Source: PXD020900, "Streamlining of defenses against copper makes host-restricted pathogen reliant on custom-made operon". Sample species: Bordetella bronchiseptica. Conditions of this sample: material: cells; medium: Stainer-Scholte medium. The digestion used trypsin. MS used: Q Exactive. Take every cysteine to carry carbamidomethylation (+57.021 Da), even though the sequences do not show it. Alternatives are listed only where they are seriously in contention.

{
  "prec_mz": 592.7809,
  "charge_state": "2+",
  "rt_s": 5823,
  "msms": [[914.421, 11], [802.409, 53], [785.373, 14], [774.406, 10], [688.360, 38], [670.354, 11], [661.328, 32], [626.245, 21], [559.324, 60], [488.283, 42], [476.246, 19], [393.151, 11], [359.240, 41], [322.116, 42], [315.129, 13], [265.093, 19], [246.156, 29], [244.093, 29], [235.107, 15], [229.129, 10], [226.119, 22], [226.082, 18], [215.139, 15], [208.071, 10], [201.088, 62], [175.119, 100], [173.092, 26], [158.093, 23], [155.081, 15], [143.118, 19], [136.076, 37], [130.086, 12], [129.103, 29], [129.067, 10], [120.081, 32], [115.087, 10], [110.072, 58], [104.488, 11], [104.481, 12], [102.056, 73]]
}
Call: [Gln->pyro-Glu]-QAAENEAELAR (0.99)
Molecular formula: C48H77N15O20
Cleavages seen: 7 of 10
Protein's organism: Bordetella bronchiseptica
Residues the ladder does not order: Q1-E4
Annotation: y1 at 175.119 | imm. E at 102.056 | int(AE) at 201.088 | y5 at 559.324 | y7 at 802.409 | y4 at 488.283 | y3 at 359.240 | y6 at 688.360 | int(EN) at 244.093 | y2 at 246.156 | int(AE-CO) at 173.092 | y1-NH3 at 158.093 | a3 at 226.119 | b6 at 626.245 | int(EN-H2O) at 226.082 | a2 at 155.081 | y7-NH3 at 785.373 | int(AEN) at 315.129 | y6-H2O at 670.354 | y8-NH3 at 914.421 | y2-NH3 at 229.129